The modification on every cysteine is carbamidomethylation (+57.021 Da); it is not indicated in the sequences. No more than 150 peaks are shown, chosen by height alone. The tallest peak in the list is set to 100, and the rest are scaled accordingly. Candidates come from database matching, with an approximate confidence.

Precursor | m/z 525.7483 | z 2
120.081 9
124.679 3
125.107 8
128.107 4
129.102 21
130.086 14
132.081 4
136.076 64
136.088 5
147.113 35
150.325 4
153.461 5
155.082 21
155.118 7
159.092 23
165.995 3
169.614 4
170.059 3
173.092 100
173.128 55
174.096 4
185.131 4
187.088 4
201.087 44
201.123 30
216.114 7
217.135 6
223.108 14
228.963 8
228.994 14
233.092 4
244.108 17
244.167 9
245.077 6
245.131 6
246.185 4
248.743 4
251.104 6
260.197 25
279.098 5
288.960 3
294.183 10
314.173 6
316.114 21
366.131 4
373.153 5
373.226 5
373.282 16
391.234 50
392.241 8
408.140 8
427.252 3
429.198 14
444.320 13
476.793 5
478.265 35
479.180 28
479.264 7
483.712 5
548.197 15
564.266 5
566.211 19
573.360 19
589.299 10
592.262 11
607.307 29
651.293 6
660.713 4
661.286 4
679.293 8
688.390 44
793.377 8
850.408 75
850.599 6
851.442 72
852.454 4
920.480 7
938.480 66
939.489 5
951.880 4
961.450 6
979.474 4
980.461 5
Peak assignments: a2 = 173.092, y7 = 850.408, y3 = 391.234, b2 = 201.087, y4 = 478.265, y1 = 147.113, y5 = 607.307, imm W = 159.092, y1-H2O = 129.102, y1-NH3 = 130.086, y2 = 294.183, y5-H2O = 589.299, imm F = 120.081, y3 isotope = 392.241, y6 = 793.377, y4 isotope = 479.264, y8-H2O = 961.450, y3-H2O = 373.226, int EGW = 373.153, a2 isotope = 174.096
Ranked matches:
1. AEGWESPFK (prob. 0.99)
Mods: none
Elemental formula: C49H67N11O15
Error: +0.2 ppm
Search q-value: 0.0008

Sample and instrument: Recorded for this sample: organism: Metallosphaera javensis and Candidatus Micrarchaeota ARM-1; material: whole cells; treatment: co-culture with symbiont ARM-1. Proteolytic enzyme: trypsin. Tandem mass spectra were obtained on Orbitrap Exploris 480 by means of HCD fragmentation.